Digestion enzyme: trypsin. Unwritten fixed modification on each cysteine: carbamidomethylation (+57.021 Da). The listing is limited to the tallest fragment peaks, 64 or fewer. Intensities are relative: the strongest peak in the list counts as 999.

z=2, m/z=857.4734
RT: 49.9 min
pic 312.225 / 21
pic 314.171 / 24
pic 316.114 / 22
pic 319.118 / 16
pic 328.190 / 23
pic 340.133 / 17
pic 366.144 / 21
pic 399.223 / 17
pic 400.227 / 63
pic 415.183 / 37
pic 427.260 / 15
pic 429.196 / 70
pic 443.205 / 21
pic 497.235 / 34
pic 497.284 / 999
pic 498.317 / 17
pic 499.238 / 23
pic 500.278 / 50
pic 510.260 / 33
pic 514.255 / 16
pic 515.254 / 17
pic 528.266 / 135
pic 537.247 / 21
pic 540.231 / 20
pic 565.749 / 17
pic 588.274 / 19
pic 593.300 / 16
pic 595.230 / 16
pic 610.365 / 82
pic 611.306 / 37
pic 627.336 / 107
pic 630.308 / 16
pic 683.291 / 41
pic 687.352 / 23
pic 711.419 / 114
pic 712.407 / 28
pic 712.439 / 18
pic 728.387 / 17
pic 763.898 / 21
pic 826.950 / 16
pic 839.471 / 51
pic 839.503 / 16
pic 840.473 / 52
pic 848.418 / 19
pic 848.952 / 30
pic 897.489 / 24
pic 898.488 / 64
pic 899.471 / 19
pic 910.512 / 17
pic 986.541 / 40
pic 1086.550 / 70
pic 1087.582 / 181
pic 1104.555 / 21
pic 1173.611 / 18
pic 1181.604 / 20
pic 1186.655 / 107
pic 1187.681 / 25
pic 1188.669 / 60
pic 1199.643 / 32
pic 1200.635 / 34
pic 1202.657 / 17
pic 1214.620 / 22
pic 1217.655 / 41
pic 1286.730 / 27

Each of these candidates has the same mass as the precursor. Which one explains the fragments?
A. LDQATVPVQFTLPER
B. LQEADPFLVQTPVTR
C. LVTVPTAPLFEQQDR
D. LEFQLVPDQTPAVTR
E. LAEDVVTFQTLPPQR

LAEDVVTFQTLPPQR, candidate E. A count of matched b and y ions gives 2 for A, 0 for B, 0 for C, 0 for D and 15 for E.

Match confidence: 90%
Labelled peaks:
y(3) 400.23
y(4) 497.28
y(5) 610.37
y(6) 711.42
y(7) 839.47
y(8) 986.54
y(9) 1087.58
y(10) 1186.66
b(3) 314.17
b(4) 429.20
b(5) 528.27
b(6) 627.34
b(7) 728.39
b(10) 1104.56
b(11) 1217.66
b(5)-H2O 510.26
b(10)-H2O 1086.55
b(11)-H2O 1199.64
precursor-NH3++ 848.95
AED internal 316.11
AEDV internal 415.18
y(7) M+1 840.47